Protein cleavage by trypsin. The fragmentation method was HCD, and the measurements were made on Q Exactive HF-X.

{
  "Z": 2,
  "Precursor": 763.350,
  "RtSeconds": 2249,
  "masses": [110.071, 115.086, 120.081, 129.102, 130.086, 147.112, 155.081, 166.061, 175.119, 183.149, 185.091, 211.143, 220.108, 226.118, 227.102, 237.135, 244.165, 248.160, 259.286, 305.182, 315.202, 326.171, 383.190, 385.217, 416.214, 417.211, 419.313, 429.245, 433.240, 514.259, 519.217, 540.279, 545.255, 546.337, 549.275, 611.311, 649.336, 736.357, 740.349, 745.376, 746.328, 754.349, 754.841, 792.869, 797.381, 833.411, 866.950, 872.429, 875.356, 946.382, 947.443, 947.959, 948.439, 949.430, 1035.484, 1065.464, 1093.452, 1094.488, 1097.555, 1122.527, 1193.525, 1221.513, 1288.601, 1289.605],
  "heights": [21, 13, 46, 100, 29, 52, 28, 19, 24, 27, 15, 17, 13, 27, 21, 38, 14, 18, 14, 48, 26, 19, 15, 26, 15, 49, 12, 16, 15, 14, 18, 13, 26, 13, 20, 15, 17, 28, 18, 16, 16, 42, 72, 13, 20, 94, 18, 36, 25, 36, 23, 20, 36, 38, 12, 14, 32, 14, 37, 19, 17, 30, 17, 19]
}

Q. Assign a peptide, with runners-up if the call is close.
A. RLDECEEAFQGTK
Assignment confidence: very high, 99%
Runners-up: n/a

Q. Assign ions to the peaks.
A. 120.081 (imm F), 129.102 (y1-H2O+), 130.086 (y1-NH3+), 147.112 (y1+), 248.160 (y2+), 305.182 (y3+), 326.171 (y6++), 385.217 (b3+), 416.214 (y4-NH3+), 433.240 (y4+), 514.259 (b4+), 754.349 (precursor-H2O++), 754.841 (precursor-NH3++), 875.356 (b7+), 946.382 (b8+), 1065.464 (a9+), 1093.452 (b9+), 1193.525 (a10+), 1221.513 (b10+)